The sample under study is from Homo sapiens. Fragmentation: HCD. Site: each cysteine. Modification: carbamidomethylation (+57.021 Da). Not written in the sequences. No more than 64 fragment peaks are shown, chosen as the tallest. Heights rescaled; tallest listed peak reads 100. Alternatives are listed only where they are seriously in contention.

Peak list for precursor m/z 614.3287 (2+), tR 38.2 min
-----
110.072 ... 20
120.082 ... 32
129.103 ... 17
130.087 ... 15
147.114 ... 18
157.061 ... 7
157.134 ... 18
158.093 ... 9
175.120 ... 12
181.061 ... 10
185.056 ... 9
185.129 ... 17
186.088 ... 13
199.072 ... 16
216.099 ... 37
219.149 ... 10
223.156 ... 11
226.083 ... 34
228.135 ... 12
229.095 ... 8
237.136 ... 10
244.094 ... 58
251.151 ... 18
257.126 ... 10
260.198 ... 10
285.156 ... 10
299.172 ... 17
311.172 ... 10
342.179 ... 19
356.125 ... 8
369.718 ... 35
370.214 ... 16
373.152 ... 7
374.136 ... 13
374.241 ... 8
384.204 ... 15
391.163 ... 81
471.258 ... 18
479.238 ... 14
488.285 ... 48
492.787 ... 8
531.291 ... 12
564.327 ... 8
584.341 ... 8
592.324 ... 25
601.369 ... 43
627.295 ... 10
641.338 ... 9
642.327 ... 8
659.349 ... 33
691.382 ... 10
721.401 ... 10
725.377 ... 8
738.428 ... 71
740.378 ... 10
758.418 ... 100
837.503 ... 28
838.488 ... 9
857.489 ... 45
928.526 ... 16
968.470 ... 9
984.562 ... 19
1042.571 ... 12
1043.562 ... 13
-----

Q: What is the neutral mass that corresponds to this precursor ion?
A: 1226.643 Da, found by subtracting 1.00728 from the m/z and multiplying the difference by 2.

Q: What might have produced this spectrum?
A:
1) NEFVHINNLK	firm

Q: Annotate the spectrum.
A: b3 (391.163), y6 (738.428), b2 (244.094), y4 (488.285), y5 (601.369), a2 (216.099), y6^2 (369.718), b2-H2O (226.083), imm(F) (120.082), y7 (837.503), imm(H) (110.072), internal INN (342.179), y8 (984.562), internal HI (251.151), y1 (147.114), y4-NH3 (471.258), y1-H2O (129.103), y1-NH3 (130.087), internal FVH (384.204), internal HINN (479.238), b3-NH3 (374.136), internal IN (228.135), internal HI-CO (223.156), y6-NH3 (721.401), b5 (627.295), internal VH (237.136), b6 (740.378), y2 (260.198), b8 (968.470), y8^2 (492.787), internal NN (229.095), y3 (374.241), y5-NH3 (584.341), b3-H2O (373.152)

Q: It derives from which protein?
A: Serine/threonine-protein phosphatase 6 catalytic subunit (PPP6C, O00743), residues 222 to 231.

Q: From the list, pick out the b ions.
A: b2, b3, b5, b6 and b8.